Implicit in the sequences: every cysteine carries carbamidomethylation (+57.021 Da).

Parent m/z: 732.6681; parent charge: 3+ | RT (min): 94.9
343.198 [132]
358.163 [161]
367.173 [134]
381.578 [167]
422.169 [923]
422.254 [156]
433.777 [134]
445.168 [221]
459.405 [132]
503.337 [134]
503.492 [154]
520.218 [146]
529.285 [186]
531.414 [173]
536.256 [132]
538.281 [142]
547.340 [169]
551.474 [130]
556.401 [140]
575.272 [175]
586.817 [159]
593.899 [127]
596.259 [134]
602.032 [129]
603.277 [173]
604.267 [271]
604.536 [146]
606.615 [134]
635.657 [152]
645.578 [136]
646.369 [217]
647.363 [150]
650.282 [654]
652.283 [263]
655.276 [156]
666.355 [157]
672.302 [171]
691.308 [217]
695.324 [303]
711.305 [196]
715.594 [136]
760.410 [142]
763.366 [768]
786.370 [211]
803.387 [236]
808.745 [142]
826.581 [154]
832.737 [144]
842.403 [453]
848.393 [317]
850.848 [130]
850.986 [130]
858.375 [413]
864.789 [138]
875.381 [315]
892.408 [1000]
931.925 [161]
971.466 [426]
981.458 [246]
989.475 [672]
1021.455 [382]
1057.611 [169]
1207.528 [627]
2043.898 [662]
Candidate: TQFPESWLWEEIDLCDK (prob. 0.90)
Mods: only the fixed ones
Calculated monoisotopic mass: 2194.9881 Da
Precursor mass error: -2.6 ppm
Matched intensity: 43%
Bonds covered: 7 of 16
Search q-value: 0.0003
Precursor neutral mass: 2194.982 Da
What each peak is: 358.163 (int EID) | 422.169 (y3) | 603.277 (b5) | 604.267 (y9^2+) | 650.282 (y5) | 672.302 (b6-18) | 763.366 (y6) | 858.375 (b7-18) | 875.381 (y7-17) | 892.408 (y7) | 971.466 (b8-18) | 989.475 (b8) | 1021.455 (y8) | 1207.528 (y9)

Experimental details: Peptides were produced with trypsin as the protease. Instrument of acquisition: timsTOF Pro.